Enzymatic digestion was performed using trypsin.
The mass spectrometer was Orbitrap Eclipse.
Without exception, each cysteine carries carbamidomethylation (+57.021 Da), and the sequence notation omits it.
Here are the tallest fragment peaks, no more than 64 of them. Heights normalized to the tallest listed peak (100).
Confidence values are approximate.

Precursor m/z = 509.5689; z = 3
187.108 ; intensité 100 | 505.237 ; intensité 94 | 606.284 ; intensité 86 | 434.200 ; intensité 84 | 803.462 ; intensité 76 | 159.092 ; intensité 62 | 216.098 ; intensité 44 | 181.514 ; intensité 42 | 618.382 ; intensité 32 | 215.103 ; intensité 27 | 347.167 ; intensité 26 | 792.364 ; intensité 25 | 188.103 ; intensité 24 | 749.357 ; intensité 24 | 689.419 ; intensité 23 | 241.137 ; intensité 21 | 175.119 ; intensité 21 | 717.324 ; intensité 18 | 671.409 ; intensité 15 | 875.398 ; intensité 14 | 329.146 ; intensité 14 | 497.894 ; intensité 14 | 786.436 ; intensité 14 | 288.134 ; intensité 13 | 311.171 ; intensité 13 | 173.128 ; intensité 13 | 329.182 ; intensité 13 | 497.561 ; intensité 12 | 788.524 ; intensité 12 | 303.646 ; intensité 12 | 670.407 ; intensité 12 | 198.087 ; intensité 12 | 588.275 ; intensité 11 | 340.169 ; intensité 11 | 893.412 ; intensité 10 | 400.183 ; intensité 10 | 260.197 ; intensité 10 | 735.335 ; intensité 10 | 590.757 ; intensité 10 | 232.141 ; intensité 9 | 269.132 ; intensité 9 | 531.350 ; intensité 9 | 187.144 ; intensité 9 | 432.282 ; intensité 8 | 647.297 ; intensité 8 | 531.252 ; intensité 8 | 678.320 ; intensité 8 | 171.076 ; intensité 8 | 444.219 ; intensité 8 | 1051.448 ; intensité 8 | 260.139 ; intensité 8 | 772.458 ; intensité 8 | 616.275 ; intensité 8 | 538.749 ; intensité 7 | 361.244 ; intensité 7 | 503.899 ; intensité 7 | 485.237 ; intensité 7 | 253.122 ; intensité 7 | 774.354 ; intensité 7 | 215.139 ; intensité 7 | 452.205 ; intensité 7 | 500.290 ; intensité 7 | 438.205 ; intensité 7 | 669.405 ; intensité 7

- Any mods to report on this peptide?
  Nope.

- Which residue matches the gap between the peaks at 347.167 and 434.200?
  Difference 87.033, in line with serine (S) (residue mass 87.032).

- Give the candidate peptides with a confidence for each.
  NTISSMTWTASGDR
Match confidence: 99%
Other possibilities: none in contention

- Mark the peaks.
  159.092 is immonium W | 175.119 is y1 | 187.144 is int TI-CO | 188.103 is a2 | 198.087 is b2-H2O | 215.139 is int TI | 216.098 is b2 | 253.122 is y5++ | 260.139 is int TW-CO | 288.134 is int TW | 303.646 is y6++ | 311.171 is b3-H2O | 329.182 is b3 | 347.167 is y3 | 434.200 is y4 | 438.205 is y8-H2O++ | 485.237 is b5-H2O | 505.237 is y5 | 588.275 is y6-H2O | 590.757 is y11-H2O++ | 606.284 is y6 | 616.275 is b6-H2O | 647.297 is y12-H2O++ | 717.324 is b7-H2O | 735.335 is b7 | 774.354 is y7-H2O | 792.364 is y7 | 875.398 is y8-H2O | 893.412 is y8

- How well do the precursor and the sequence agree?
  Calculated m/z: 509.5683; error: +1.2 ppm.

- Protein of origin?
  Uncharacterized protein (CHLRE_08g362650v5, A0A2K3DGM1), residues 104 to 117; it is shared, with other genes numbering 1.